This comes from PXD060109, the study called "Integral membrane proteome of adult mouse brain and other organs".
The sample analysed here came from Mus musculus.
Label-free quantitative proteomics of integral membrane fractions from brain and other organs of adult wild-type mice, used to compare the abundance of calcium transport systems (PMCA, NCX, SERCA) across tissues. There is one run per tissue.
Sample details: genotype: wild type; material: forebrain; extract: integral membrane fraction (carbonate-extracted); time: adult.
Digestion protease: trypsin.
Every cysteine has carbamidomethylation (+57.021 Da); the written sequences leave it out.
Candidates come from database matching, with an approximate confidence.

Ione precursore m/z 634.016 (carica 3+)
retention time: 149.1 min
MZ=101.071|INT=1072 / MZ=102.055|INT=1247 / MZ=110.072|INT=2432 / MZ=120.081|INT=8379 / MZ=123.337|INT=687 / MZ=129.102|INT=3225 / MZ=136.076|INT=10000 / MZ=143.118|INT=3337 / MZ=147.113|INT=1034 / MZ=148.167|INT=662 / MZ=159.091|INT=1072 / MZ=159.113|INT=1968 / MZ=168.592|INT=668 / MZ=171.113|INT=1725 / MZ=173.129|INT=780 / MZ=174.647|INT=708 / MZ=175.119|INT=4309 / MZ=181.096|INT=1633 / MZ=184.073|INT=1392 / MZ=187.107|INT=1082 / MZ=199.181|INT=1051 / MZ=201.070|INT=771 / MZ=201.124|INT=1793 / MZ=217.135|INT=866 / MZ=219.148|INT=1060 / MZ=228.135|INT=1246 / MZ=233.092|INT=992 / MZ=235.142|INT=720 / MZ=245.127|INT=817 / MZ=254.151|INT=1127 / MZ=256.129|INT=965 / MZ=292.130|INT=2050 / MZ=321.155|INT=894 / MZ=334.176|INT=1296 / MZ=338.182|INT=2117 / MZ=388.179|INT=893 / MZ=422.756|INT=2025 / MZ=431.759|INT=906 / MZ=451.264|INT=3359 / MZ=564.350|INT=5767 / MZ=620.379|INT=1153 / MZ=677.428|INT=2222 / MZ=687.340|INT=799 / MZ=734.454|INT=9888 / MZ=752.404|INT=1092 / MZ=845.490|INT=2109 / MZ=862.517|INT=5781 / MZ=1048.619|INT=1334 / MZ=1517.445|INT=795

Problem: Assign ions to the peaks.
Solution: imm(Q) = 101.071 | imm(F) = 120.081 | imm(Y) = 136.076 | a2 = 143.118 | int. SV-CO = 159.113 | b2 = 171.113 | y1 = 175.119 | int. SV = 187.107 | int. VQ = 228.135 | int. YQ = 292.130 | y2-NH3 = 321.155 | b3 = 334.176 | y2 = 338.182 | y7++ = 431.759 | y3 = 451.264 | y4 = 564.350 | y5 = 677.428 | y6 = 734.454 | y7-NH3 = 845.490 | y7 = 862.517 | y9 = 1048.619

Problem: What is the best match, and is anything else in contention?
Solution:
  GLYQGFSVSVQGIIIYR	0.99